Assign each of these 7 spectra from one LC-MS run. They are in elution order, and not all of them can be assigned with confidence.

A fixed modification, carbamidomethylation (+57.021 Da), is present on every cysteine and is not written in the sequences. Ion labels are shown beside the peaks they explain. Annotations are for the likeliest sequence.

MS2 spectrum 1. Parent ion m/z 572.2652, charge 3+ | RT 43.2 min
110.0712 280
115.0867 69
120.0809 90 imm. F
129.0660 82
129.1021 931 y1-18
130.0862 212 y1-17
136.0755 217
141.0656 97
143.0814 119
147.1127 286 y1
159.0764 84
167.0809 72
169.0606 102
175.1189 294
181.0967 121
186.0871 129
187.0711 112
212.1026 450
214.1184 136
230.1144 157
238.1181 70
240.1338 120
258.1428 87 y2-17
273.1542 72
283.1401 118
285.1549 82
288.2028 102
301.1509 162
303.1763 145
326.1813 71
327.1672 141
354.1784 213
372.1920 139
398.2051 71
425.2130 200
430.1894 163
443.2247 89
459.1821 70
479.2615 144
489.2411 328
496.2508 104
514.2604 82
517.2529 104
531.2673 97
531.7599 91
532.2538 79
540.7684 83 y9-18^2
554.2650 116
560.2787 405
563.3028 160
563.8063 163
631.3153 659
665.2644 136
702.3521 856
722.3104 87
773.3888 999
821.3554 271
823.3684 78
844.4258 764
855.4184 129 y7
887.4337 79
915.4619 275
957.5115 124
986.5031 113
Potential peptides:
1. KTEEEDKSQSFMQK (60%)

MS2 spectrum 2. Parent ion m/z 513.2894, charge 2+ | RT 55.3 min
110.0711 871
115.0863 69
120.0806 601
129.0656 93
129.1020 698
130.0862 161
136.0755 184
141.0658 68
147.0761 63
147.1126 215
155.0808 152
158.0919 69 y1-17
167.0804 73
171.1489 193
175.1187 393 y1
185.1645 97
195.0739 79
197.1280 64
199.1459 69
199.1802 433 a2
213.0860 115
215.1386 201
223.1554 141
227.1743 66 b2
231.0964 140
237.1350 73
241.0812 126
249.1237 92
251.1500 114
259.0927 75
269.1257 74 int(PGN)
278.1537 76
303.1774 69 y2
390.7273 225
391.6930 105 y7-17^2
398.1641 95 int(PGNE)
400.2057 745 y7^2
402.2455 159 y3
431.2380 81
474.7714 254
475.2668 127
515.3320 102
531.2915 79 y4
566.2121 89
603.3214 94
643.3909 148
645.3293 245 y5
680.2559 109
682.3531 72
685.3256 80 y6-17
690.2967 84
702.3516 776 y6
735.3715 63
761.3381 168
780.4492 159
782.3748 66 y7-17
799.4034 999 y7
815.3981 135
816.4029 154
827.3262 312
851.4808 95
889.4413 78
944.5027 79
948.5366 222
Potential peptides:
1. LIPGNEVQR (99%)
Looks chimeric with: EESSGTPAHQLNLR (3+), giving b2 259.09, y4 515.33, y5 643.39, y6 780.45, y7 851.48, y8 948.54

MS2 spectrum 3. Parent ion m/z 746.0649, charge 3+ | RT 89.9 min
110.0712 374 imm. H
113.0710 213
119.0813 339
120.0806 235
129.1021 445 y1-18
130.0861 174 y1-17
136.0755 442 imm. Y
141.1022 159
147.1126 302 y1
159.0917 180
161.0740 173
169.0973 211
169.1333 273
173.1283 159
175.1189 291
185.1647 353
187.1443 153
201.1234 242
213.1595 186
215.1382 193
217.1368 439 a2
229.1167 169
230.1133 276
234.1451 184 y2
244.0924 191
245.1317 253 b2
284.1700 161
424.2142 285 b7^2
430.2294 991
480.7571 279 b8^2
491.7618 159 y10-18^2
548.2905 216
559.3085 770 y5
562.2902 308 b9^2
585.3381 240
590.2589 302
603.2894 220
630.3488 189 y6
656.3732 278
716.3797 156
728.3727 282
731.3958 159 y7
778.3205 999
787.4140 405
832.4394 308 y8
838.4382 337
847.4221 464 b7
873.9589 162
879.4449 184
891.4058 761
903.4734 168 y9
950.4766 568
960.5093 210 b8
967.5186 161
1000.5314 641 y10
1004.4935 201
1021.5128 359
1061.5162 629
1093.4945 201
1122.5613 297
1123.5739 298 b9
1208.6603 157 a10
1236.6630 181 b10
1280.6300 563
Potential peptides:
1. IMITNHHIYIPATTAPLDSK (99%)
Looks chimeric with: GMDQGLLGMCPGEK (2+), giving y4 430.23, y5 590.26, y7 778.32, y8 891.41, y9 1004.49, y10 1061.52

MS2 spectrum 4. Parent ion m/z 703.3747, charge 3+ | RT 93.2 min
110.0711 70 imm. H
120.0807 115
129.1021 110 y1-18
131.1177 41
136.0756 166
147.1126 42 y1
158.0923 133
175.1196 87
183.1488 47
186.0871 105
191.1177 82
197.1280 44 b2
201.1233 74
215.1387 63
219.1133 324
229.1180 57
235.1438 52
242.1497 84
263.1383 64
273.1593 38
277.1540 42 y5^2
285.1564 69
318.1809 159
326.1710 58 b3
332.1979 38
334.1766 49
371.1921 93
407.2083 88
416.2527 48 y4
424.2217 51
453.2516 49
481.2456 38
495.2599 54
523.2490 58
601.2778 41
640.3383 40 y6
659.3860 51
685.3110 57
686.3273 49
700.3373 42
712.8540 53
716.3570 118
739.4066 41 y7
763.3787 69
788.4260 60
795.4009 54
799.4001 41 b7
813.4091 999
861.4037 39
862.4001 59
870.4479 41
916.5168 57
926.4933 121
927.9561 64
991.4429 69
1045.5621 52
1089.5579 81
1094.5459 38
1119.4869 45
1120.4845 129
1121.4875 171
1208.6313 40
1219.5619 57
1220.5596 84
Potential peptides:
1. VPEVTCIPTATSLVSHPATK (90%)
Looks chimeric with: FAVYLPPQAESGK (2+), giving b2 219.11, b3 318.18, b4 481.25, y7 716.36, y8 813.41, y9 926.49, y10 1089.56

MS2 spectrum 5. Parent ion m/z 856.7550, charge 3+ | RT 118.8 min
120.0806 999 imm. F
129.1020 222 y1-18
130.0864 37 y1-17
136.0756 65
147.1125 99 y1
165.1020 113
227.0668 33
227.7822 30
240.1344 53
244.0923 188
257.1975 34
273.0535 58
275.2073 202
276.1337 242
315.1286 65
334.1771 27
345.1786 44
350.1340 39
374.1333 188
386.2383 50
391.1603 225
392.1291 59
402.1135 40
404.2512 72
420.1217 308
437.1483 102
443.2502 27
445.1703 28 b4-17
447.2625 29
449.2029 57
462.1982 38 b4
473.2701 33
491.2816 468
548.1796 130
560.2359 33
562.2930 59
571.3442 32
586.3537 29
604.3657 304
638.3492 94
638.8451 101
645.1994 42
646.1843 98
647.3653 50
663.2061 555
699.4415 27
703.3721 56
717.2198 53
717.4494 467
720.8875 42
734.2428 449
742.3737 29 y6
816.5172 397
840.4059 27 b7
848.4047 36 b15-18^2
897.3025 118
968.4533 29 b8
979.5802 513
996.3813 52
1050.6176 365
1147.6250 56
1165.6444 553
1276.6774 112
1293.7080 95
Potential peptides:
1. EFANHLQQLQGAFNDLIEEHSK (60%)

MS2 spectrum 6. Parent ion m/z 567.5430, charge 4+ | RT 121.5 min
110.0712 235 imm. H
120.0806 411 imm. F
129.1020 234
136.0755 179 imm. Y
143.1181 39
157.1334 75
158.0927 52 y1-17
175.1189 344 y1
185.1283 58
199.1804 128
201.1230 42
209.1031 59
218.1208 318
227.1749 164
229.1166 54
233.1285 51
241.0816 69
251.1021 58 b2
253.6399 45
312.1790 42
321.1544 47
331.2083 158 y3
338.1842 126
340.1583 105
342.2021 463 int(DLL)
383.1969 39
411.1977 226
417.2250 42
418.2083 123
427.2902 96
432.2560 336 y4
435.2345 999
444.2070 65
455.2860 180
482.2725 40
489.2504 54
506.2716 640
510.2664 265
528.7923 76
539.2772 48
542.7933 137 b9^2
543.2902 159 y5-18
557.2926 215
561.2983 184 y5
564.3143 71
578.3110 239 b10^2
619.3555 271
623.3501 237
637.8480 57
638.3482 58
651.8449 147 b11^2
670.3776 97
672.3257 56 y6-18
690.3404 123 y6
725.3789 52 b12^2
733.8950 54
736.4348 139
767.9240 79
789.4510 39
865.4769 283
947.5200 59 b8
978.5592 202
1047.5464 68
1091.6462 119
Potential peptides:
1. YSIKDLLNHAFFQEETGVR (99%)
Looks chimeric with: TTHAVLLEIIKEEGLLAPYR (4+), giving y2 338.18, b3 340.16, b4 411.20, y3 435.23, y4 506.27, b5 510.27, y5 619.36, b6 623.35, b7 736.43, b8 865.48, b9 978.56, y9 1047.55, b10 1091.65

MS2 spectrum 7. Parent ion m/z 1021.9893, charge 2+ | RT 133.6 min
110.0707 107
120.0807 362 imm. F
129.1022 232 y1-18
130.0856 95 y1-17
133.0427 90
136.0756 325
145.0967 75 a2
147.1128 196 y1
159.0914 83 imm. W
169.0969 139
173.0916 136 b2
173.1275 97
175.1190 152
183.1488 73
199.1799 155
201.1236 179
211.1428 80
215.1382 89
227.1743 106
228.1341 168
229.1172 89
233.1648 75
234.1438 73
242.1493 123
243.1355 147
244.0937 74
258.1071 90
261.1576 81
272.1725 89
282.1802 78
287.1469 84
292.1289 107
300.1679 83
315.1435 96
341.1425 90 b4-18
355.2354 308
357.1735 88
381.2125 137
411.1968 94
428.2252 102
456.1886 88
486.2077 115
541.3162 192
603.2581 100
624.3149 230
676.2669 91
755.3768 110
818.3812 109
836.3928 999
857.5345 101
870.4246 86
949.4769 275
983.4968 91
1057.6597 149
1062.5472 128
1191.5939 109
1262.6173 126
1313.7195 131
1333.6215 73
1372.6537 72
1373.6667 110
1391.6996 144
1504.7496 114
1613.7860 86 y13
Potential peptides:
1. TAADAPAIMNWDLFFTMK (60%)

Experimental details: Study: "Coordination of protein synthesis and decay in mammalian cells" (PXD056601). The analysed material came from Mus musculus. Proteins were proteolysed with trypsin. These are HCD spectra acquired on Orbitrap Exploris 480.